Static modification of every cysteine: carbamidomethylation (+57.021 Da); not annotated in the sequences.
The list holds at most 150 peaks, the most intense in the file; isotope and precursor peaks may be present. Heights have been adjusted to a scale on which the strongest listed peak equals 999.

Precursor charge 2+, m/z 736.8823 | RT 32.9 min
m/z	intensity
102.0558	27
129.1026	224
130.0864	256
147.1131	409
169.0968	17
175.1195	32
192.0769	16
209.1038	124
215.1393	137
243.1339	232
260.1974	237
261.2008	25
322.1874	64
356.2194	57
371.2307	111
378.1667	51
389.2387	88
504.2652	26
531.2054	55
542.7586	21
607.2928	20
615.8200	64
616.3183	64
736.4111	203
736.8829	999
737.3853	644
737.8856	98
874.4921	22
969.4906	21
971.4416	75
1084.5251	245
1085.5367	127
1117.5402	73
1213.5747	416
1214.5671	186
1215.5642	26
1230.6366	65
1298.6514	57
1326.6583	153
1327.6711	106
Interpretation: LELAEREQDEIK, confident, 99%
Mods: none
Calculated monoisotopic mass: 1471.7518 Da
Error: -1.2 ppm
Explained intensity: 85%
Bonds covered: 6 of 11
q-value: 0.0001
Species: Paracoccus denitrificans
Precursor neutral mass: 1471.750 Da
Residues whose order the peaks leave open: L1-E2, A4-Q8
Explained peaks: 736.8829 precursor^2, 737.3853 precursor^2 iso1, 1213.5747 b10, 147.1131 y1, 130.0864 y1-NH3, 1084.5251 b9, 260.1974 y2, 243.1339 b2, 129.1026 y1-H2O, 1326.6583 b11, 215.1393 a2, 1085.5367 b9 iso1, 371.2307 y3-H2O, 1327.6711 b11 iso1, 737.8856 precursor^2 iso2, 389.2387 y3, 1117.5402 y9, 1230.6366 y10, 616.3183 y10^2 iso1, 615.8200 y10^2, 356.2194 b3, 1298.6514 a11, 102.0558 E immonium, 504.2652 y4, 261.2008 y2 iso1, 969.4906 b8, 542.7586 b9^2, 607.2928 b10^2

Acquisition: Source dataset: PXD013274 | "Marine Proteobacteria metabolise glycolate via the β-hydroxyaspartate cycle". Organism of origin: Paracoccus denitrificans PD1222. Experimental condition: strain: PD1222; material: cells; time: mid-exponential phase; extract: SDS lysate, tryptic peptides (SP3). The protease used was trypsin. The instrument in this experiment was Q Exactive.